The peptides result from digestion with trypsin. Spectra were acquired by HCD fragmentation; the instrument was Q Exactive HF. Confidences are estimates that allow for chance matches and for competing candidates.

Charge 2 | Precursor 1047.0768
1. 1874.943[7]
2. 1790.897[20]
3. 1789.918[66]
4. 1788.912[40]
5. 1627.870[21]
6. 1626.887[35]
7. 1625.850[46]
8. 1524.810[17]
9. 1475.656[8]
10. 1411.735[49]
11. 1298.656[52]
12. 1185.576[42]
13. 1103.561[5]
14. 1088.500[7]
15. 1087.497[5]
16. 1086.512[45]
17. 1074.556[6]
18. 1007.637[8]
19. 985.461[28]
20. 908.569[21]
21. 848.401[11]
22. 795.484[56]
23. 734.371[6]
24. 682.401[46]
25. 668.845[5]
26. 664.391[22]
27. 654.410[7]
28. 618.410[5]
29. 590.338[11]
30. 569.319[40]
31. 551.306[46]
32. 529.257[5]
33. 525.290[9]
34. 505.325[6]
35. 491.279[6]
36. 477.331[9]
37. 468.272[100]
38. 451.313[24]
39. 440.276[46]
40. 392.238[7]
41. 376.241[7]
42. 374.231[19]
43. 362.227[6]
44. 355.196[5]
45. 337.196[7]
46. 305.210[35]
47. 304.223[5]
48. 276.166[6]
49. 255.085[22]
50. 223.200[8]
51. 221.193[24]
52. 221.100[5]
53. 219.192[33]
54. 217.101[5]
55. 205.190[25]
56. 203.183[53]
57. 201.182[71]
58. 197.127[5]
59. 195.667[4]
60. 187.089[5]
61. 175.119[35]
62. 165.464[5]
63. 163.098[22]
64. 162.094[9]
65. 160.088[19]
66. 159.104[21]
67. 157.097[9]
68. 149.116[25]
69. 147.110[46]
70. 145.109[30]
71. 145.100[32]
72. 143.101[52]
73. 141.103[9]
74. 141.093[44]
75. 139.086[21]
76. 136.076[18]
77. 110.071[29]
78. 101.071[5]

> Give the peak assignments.
175.119,y1 +R
276.166,y2 +T
734.371,y6
848.401,y7 +N
985.461,y8 +H
1086.512,y9 +T
1185.576,y10 +V
1298.656,y11 +I
1411.735,y12 +I
1524.810,y13 +I
1625.850,y14 +T
468.272,b1 +(itraq8)-Y
569.319,b2 +T
682.401,b3 +I
795.484,b4 +I
908.569,b5 +I
1007.637,b6 +V
551.306,b2-H2O
664.391,b3-H2O
440.276,a1
654.410,a3
101.071,Imm-Q
110.071,Imm-H
136.076,Imm-Y
305.210,tag ion

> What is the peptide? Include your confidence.
(itraq8)-YTIIIVTHNMQQATR [almost certain, 99%]

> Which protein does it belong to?
Phosphate transport ATP-binding protein (pstB, B0JWH7), residues 204 to 218.

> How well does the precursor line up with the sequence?
m/z calculated: 1047.0776. Resulting error: -0.7 ppm.